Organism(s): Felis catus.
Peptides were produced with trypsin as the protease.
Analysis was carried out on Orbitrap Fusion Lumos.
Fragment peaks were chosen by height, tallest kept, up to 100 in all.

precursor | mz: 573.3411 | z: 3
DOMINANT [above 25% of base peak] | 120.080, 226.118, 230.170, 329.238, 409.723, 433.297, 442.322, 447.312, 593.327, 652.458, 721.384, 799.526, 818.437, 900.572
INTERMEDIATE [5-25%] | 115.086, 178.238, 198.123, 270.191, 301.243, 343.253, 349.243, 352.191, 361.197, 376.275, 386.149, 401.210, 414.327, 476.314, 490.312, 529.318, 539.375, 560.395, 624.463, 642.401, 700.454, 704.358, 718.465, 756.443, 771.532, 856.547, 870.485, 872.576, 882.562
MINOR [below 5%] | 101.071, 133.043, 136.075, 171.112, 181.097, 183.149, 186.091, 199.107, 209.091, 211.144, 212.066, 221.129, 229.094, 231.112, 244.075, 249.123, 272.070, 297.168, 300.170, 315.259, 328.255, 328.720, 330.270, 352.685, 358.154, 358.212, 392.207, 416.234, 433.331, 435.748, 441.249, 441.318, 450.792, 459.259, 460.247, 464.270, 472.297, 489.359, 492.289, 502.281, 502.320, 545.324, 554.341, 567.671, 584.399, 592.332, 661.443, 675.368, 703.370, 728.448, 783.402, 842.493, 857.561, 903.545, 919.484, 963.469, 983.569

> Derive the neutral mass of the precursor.
Neutral mass = 3 × (m/z − 1.00728) = 1717.001 Da.

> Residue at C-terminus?
Lysine (K).

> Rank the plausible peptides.
1. [+229.1629]-VIPLFTPQC[+57.0215]GK[+229.1629]: 99%

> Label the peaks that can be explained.
101.071 = immonium Q, 120.080 = immonium F, 133.043 = immonium C(cam), 171.112 = internal TP-CO, 181.097 = internal TP-H2O, 183.149 = internal IP-CO, 198.123 = internal PQ-CO, 199.107 = internal TP, 211.144 = internal IP, 221.129 = internal FT-CO, 226.118 = internal PQ, 230.170 = intact tag, 231.112 = internal FT-H2O, 249.123 = internal FT, 297.168 = y3++, 301.243 = a1, 329.238 = b1, 352.685 = y4-NH3++, 358.212 = internal PLF, 361.197 = y4++, 376.275 = y1, 386.149 = internal PQC[+57.0215], 401.210 = y5-NH3++, 409.723 = y5++, 414.327 = a2, 433.297 = y2, 442.322 = b2, 459.259 = internal PLFT, 460.247 = y6++, 539.375 = b3, 593.327 = y3, 624.463 = a4, 652.458 = b4, 703.370 = y4-H2O, 704.358 = y4-NH3, 721.384 = y4, 771.532 = a5, 799.526 = b5, 818.437 = y5, 872.576 = a6, 882.562 = b6-H2O, 900.572 = b6, 919.484 = y6

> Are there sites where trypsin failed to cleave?
None were missed.

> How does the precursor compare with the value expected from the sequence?
m/z (calc) = 573.3407; error = +0.7 ppm.